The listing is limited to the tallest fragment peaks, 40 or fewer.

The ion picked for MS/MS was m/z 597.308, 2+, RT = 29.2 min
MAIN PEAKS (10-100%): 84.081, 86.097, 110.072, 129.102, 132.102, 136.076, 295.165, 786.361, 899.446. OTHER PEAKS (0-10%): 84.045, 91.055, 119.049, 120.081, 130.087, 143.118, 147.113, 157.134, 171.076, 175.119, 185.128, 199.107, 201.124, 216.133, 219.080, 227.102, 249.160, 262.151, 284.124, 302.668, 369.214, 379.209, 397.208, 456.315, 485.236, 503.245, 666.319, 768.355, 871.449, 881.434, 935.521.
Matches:
  KSEGTPEGLYL, near certain
PTMs: none
Cleavages seen: 5 of 10
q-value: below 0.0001
From protein: Proteasome 26s subunit subunit 4 atpase (EmuJ_001101900, A0A068YFB3)
Species: Echinococcus multilocularis
Observed mass: 1192.601 Da
Residues the ladder does not order: K1-S2, E3-T5, P6-G8
Explained peaks: {"immonium E-H2O": 84.05, "immonium K-NH3": 84.08, "immonium L/I": 86.10, "y1": 132.10, "immonium Y": 136.08, "b2-NH3": 199.11, "b2": 216.13, "internal PE": 227.10, "internal PEG": 284.12, "y2": 295.17, "internal PEGL": 397.21, "b5-H2O": 485.24, "b5": 503.25, "b8-H2O": 768.36, "b8": 786.36, "a9": 871.45, "b9-H2O": 881.43, "b9": 899.45}

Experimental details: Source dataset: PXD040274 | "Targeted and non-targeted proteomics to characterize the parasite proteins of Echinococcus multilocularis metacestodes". Source species: Echinococcus multilocularis. Recorded for this sample: material: metacestode vesicle tissue; method: nanoLC C18, Q Exactive, data-dependent label-free. Peptides were produced with trypsin as the protease. Peptides were fragmented with HCD.